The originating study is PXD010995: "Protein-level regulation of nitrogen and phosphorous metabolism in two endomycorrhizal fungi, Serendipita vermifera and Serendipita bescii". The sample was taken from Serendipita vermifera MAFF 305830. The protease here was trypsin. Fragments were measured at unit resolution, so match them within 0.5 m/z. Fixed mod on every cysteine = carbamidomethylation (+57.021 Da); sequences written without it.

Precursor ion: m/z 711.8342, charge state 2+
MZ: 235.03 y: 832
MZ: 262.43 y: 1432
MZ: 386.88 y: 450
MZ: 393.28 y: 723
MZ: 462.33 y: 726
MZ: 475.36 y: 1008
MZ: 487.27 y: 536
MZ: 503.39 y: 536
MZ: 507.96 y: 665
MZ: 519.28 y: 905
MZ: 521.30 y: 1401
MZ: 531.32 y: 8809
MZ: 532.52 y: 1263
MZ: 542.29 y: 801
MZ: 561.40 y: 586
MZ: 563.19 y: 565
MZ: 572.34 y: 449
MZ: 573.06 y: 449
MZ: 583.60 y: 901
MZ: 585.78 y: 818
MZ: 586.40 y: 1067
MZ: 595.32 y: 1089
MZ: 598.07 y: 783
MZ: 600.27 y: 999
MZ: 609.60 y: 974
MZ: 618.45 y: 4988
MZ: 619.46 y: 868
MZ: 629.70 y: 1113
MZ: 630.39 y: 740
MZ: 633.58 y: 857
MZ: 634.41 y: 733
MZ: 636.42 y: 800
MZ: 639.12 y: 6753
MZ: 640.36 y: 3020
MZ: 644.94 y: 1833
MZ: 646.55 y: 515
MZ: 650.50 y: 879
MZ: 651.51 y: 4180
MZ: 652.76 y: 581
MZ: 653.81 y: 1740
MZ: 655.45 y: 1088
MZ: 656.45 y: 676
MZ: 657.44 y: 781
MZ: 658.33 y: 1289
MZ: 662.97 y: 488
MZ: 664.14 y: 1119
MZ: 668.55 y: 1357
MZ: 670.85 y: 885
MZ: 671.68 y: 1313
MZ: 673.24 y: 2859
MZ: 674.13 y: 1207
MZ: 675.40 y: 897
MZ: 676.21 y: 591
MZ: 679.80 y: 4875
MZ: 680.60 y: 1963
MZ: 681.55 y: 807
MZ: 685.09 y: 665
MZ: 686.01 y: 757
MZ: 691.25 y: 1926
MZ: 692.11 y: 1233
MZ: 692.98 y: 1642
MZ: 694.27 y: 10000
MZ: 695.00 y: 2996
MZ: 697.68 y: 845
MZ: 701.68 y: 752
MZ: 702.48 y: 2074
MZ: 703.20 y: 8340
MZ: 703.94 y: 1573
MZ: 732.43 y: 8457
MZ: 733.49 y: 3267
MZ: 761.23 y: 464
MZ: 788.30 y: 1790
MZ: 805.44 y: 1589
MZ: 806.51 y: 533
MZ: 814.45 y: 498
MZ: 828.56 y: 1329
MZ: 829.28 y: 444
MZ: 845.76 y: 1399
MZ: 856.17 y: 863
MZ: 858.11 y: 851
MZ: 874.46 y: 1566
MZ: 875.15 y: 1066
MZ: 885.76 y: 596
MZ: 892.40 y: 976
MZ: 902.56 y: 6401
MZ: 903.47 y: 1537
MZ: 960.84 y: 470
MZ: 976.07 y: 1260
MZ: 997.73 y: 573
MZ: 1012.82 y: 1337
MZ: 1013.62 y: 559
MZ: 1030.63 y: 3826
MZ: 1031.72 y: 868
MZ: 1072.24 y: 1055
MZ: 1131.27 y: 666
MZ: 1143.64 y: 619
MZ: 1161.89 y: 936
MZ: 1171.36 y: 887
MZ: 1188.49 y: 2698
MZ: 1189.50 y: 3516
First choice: SM[Oxidation]GTQGLNSPTASR (prob. 0.99)
Mods: oxidation on M2 | Precursor mass error: -2.1 ppm | Intensity explained: 37% | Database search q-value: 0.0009 | Measured neutral mass: 1421.654 Da
Peak assignments: 531.32 (y5); 618.45 (y6); 732.43 (y7); 902.56 (y9); 1030.63 (y10); 668.55 (y13(2+)); 235.03 (b2); 393.28 (b4); 521.30 (b5); 691.25 (b7); 805.44 (b8); 892.40 (b9); 503.39 (b5-H2O); 561.40 (b6-NH3); 788.30 (b8-NH3); 874.46 (b9-H2O); 1143.64 (b12-H2O); 703.20 (parent-H2O(2+)); 619.46 (y6+i); 733.49 (y7+i); 806.51 (b8+i); 903.47 (y9+i); 1031.72 (y10+i)